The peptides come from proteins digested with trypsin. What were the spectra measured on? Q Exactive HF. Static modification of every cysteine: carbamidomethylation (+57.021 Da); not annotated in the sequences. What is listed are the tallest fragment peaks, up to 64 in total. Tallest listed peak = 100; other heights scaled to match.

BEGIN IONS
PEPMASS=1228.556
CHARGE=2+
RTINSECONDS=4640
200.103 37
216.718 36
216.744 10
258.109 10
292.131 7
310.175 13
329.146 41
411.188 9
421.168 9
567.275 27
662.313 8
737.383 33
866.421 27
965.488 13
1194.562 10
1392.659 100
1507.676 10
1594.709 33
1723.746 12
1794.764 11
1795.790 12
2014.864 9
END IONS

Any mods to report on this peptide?
No modifications to list.

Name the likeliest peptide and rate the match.
- AQELGYAESDPTNDVEGIDAAYK (99%)

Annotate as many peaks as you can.
310.175	y2 +YK
567.275	y5 +DAA
737.383	y7 +GI
866.421	y8 +E
965.488	y9 +V
1194.562	y11 +ND
1392.659	y13 +PT
1507.676	y14 +D
1594.709	y15 +S
1723.746	y16 +E
2014.864	y19 +GYA
200.103	b2 +AQ
329.146	b3 +E
662.313	b6 +LGY
258.109	internal QE
421.168	internal GYAE

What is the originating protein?
Homoserine dehydrogenase (IGS65_003390, A0AAX1K4B2), residues 184 to 206.

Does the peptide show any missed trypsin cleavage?
No site was missed.